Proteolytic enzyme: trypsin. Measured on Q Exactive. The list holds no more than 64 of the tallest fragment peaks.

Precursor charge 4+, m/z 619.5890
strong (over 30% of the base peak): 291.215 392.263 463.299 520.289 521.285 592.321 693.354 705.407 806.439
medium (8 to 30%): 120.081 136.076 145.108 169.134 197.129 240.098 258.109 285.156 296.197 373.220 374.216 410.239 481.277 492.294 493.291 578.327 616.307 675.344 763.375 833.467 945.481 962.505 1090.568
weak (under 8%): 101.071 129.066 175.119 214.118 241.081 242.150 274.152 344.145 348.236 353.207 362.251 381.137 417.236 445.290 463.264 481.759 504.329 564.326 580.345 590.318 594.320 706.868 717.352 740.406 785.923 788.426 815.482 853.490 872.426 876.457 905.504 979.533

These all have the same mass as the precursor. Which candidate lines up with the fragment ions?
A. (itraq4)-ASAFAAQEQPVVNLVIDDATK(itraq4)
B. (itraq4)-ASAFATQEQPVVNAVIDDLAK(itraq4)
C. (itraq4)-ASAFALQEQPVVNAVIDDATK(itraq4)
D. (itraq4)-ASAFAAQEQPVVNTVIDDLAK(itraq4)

The answer is C. In terms of matched b and y ions, the counts are 10 for A, 5 for B, 14 for C and 5 for D.

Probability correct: 0.99
Annotated peaks:
| m/z | ion |
|---|---|
| 101.07 | Q immonium |
| 120.08 | F immonium |
| 145.11 | intact tag |
| 169.13 | internal-PV-CO |
| 197.13 | internal-PV |
| 214.12 | internal-VN |
| 240.10 | internal-QE-H2O |
| 242.15 | internal-LQ |
| 258.11 | internal-QE |
| 285.16 | internal-VNA |
| 291.22 | y1+ |
| 296.20 | internal-PVV |
| 344.15 | internal-IDD |
| 374.22 | b3+ |
| 392.26 | y2+ |
| 410.24 | internal-PVVN |
| 445.29 | y3-H2O+ |
| 463.30 | y3+ |
| 481.28 | internal-PVVNA |
| 493.29 | a4+ |
| 521.29 | b4+ |
| 564.33 | a5+ |
| 578.33 | y4+ |
| 580.35 | internal-PVVNAV |
| 592.32 | b5+ |
| 675.34 | y5-H2O+ |
| 693.35 | y5+ |
| 705.41 | b6+ |
| 788.43 | y6-H2O+ |
| 806.44 | y6+ |
| 833.47 | b7+ |
| 905.50 | y7+ |
| 945.48 | b8-NH3+ |
| 962.51 | b8+ |
| 1090.57 | b9+ |